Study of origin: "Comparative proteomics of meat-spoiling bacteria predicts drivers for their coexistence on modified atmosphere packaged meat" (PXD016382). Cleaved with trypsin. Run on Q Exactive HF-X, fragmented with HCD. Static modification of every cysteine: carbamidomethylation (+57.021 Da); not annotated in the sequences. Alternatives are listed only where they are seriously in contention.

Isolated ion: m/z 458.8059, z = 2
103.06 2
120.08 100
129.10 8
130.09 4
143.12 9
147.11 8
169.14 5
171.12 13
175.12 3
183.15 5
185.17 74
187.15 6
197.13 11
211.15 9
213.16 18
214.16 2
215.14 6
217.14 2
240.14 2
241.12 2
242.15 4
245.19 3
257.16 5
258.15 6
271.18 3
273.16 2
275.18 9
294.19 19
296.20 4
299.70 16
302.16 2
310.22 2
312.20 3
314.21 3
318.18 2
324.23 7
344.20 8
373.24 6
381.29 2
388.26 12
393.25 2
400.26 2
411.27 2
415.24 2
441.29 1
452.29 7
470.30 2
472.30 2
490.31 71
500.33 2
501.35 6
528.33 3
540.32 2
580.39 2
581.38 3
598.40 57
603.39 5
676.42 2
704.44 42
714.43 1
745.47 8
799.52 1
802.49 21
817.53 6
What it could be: {"VITIPVFK": 0.99}
Modified residues: none; Formula: C46H77N9O10; Theoretical neutral mass: 915.5793 Da; Precursor mass error: +19.5 ppm; Explained intensity: 65%; Cleavages seen: 7 of 7; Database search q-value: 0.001; From protein: Toxic anion resistance protein (RAK27_13155, A0AAW9JS43); Location: 256-263; Species: Carnobacterium maltaromaticum; Observed mass: 915.597 Da; Order not shown by the fragments: none
Marked peaks: 120.08 -> imm F, 129.10 -> y1-H2O, 130.09 -> y1-NH3, 147.11 -> y1, 169.14 -> internal PV-CO, 183.15 -> internal IP-CO, 185.17 -> a2, 187.15 -> internal IT-CO, 197.13 -> internal PV, 211.15 -> internal IP, 213.16 -> b2, 215.14 -> internal IT, 294.19 -> y2, 296.20 -> b3-H2O, 310.22 -> internal IPV, 312.20 -> internal TIP, 314.21 -> b3, 344.20 -> internal PVF, 393.25 -> y3, 400.26 -> y7-H2O^2, 411.27 -> internal TIPV, 472.30 -> y4-H2O, 490.31 -> y4, 603.39 -> y5, 704.44 -> y6, 799.52 -> y7-H2O, 817.53 -> y7